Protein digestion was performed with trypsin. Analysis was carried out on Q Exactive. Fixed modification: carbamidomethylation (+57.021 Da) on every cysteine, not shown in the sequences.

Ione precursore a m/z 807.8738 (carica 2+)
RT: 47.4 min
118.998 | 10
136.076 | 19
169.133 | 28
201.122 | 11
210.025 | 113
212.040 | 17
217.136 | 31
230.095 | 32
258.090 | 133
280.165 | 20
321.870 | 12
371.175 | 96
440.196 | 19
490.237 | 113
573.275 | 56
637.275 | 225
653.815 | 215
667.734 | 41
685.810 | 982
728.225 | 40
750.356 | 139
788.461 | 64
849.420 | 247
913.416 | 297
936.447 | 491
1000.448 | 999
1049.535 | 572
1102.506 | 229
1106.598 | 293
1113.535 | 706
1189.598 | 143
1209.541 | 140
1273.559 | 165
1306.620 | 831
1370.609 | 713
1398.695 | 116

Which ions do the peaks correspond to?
{"490.237": "y5", "637.275": "y6", "750.356": "y7", "913.416": "y8", "1000.448": "y9", "1113.535": "y10", "1273.559": "y11", "1370.609": "y12", "685.810": "y12^2", "573.275": "y6-CH4SO", "849.420": "y8-CH4SO", "936.447": "y9-CH4SO", "1049.535": "y10-CH4SO", "1306.620": "y12-CH4SO", "653.815": "y12-CH4SO^2", "217.136": "a2", "201.122": "internal LS", "230.095": "internal PC-CO", "258.090": "internal PC", "371.175": "internal PCL", "136.076": "Imm-Y"}

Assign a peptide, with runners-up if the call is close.
1. LMPCLSYLM(+15.99)GGSNR, probability 99%

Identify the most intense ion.
The peak at m/z 1000.448 belongs to y9, i.e. the last 9 residues (SYLMGGSNR), charge 1+.